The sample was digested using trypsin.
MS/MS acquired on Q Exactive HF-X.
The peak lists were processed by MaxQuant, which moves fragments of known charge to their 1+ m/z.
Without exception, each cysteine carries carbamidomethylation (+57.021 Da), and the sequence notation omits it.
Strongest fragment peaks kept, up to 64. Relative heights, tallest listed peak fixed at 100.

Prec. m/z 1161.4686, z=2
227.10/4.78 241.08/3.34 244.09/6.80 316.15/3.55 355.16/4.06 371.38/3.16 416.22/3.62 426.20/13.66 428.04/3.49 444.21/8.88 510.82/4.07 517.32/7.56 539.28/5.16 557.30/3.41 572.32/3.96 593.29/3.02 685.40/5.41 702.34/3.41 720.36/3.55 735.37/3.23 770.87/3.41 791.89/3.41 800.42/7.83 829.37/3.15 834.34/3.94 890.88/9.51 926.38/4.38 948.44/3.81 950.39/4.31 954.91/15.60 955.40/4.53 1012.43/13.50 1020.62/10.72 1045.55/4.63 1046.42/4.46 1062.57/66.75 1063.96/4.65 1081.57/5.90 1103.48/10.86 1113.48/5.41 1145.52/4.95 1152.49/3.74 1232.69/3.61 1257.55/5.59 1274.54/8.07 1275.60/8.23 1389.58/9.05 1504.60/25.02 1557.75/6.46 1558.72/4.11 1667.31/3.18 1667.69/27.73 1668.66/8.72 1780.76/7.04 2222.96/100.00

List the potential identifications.
SLDGALYDDEDDDDIERAS[Phospho]K - secure

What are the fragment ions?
{"244.09": "int DGA", "316.15": "b_3", "355.16": "b_4-H2O", "416.22": "a_5", "426.20": "b_5-H2O", "444.21": "b_5", "539.28": "b_6-H2O", "557.30": "b_6", "572.32": "y_5-H3PO4", "685.40": "y_6-H3PO4", "702.34": "b_7-H2O", "720.36": "b_7", "800.42": "y_7-H3PO4", "834.34": "y_14-H3PO4 2+", "890.88": "y_15-H3PO4 2+", "954.91": "y_17-H3PO4 2+", "1012.43": "y_18-H3PO4 2+", "1145.52": "y_10-H3PO4", "1274.54": "y_11-H3PO4", "1389.58": "y_12-H3PO4", "1504.60": "y_13-H3PO4", "1667.69": "y_14-H3PO4", "1780.76": "y_15-H3PO4"}

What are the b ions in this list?
b3, b5, b6 and b7.

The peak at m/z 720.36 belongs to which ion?
For m/z 720.36, the assignment is b_7: the first 7 residues (SLDGALY), charge 1+.